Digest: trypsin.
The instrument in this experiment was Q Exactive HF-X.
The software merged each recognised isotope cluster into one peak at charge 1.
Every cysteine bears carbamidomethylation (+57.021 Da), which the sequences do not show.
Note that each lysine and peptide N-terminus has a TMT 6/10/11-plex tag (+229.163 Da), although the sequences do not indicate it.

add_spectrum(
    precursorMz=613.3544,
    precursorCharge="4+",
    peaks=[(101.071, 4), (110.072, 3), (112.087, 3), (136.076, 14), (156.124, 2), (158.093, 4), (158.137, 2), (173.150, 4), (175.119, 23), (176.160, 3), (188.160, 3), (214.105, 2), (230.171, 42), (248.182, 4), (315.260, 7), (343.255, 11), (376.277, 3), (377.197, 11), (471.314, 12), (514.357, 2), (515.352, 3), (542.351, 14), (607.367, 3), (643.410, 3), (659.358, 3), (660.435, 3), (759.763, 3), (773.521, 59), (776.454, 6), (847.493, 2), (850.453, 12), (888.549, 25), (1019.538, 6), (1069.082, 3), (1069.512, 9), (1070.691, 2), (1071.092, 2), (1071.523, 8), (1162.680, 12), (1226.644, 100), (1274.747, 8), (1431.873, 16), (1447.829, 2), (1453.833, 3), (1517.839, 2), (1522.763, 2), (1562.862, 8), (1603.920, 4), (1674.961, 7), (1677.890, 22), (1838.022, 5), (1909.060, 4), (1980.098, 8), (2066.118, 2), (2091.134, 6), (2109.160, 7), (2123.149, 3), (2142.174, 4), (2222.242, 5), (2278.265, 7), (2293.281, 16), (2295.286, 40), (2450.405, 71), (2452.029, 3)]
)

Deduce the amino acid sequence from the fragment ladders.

Precursor m/z = 613.3544, charge = 4+, neutral mass = 2449.388 Da.

The y ions, taken from the C-terminus, build up from water plus a proton (19.018):
y1 175.119: +156.101 = R
y3 660.435: +485.316 = maybe K(+229.16) + Q; order not shown
y4 773.521: +113.086 = L/I
y5 888.549: +115.028 = D
y? 1431.873: +543.324 = maybe K(+229.16) + W; order not shown
y? 1603.920: +172.047 = maybe D + G; order not shown
y? 1674.961: +71.041 = A
y? 1838.022: +163.061 = Y
y? 1909.060: +71.038 = A
y? 1980.098: +71.038 = A
Subtract the last y ion from the whole peptide (MH+): 470.30 = maybe L/I + Q, after taking off the terminal +229.16; order not shown

b fragments, read from the N-terminus, starting with one proton (1.007):
b1 343.255: +342.248 = L/I with the terminal +229.16
b2 471.314: +128.059 = Q
b3 542.351: +71.037 = A
b5 776.454: +234.103 = maybe A + Y, or F + S, or H + P; order not shown
b6 847.493: +71.039 = A
b8 1019.538: +172.045 = maybe D + G; order not shown
b10 1447.829: +428.291 = maybe A + K(+229.16); order not shown
b11 1562.862: +115.033 = D
b12 1677.890: +115.028 = D

From these steps alone: LQAAYA[172.045][428.291]DDL[485.316]R. L is written for L/I.

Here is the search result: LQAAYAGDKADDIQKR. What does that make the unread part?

GD accounts for the 172.045 gap (calc. 172.048).
K[TMT6plex]A accounts for the 428.291 gap (calc. 428.295).
QK[TMT6plex] accounts for the 485.316 gap (calc. 485.316).
The peptide's calculated mass is 2449.390 Da.

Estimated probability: 99%
Assignments:
m/z 2450.405: parent
m/z 773.521: y4
m/z 230.171: tag ion
m/z 888.549: y5
m/z 175.119: y1
m/z 1677.890: b12
m/z 1431.873: y8
m/z 542.351: b3
m/z 136.076: Imm-Y
m/z 471.314: b2
m/z 343.255: b1
m/z 1562.862: b11
m/z 1980.098: y14
m/z 315.260: a1
m/z 1674.961: y11
m/z 2091.134: y15-NH3
m/z 776.454: b5
m/z 1019.538: b8
m/z 1838.022: y12
m/z 101.071: Imm-Q
m/z 1603.920: y10
m/z 158.093: y1-NH3
m/z 1909.060: y13
m/z 659.358: internal-DKAD
m/z 515.352: y2-NH3
m/z 112.087: Imm-R-NH3
m/z 660.435: y3
m/z 643.410: y3-NH3
m/z 1447.829: b10
m/z 514.357: a3
m/z 847.493: b6